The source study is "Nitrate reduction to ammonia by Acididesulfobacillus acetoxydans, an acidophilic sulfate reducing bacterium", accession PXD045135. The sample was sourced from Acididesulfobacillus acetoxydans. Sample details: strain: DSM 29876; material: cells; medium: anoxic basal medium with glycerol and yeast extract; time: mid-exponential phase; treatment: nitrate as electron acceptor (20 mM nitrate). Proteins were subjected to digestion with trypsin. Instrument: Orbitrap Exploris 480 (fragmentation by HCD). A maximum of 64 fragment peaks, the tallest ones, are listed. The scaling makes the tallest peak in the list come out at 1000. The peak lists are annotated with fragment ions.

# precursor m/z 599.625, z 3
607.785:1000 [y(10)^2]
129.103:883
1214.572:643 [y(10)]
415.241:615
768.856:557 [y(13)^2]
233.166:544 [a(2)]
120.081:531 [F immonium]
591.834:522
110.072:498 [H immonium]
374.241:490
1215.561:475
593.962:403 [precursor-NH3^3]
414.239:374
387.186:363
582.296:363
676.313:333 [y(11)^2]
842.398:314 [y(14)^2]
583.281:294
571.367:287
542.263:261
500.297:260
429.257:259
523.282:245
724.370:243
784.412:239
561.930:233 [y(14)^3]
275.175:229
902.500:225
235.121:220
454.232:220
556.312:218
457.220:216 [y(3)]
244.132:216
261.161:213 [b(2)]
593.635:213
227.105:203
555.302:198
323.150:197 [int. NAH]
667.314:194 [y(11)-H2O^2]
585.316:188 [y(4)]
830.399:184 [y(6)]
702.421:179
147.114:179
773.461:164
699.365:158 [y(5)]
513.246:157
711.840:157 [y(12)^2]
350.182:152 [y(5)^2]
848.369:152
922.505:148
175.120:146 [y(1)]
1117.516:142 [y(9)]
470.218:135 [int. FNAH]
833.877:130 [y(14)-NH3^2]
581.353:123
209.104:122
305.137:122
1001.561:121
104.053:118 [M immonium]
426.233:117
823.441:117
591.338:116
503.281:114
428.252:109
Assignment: LFNAHPTGEMNKH(ox)ER, 85%; or LFNAHPTGEM(ox)NKHER, 15%
The site of the modification is ambiguous.
Calculated monoisotopic mass: 1795.8424 Da; Cleavages seen: 11 of 14; Taxon: Acididesulfobacillus acetoxydans; Measured neutral mass: 1795.853 Da